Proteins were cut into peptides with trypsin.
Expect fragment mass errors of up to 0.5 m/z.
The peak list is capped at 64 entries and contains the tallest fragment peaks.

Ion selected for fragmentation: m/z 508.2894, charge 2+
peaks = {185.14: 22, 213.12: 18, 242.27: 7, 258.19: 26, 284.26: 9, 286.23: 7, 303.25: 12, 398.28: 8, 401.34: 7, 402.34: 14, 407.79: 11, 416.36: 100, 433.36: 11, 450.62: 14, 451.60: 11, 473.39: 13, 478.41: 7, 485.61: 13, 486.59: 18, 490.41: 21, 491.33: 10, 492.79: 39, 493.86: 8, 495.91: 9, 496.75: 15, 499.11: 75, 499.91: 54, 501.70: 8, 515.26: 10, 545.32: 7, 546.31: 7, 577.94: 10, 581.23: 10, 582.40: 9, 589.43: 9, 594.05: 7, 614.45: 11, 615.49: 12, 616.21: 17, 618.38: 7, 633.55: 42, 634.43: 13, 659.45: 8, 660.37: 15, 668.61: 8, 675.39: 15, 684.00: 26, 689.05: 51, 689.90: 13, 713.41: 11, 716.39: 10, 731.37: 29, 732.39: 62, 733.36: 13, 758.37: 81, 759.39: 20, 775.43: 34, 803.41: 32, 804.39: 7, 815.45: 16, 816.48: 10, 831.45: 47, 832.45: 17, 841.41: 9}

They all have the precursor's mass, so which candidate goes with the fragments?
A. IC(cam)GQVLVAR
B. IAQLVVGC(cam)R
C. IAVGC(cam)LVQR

C, peptide IAVGC(cam)LVQR.

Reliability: near certain
Fragment assignments:
303.25  y2
402.34  y3
515.26  y4
258.19  y4^2
675.39  y5
732.39  y6
831.45  y7
416.36  y7^2
185.14  b2
284.26  b3
614.45  b6
713.41  b7
841.41  b8
286.23  y2-17
499.11  prec-18^2
733.36  y6 13C
832.45  y7 13C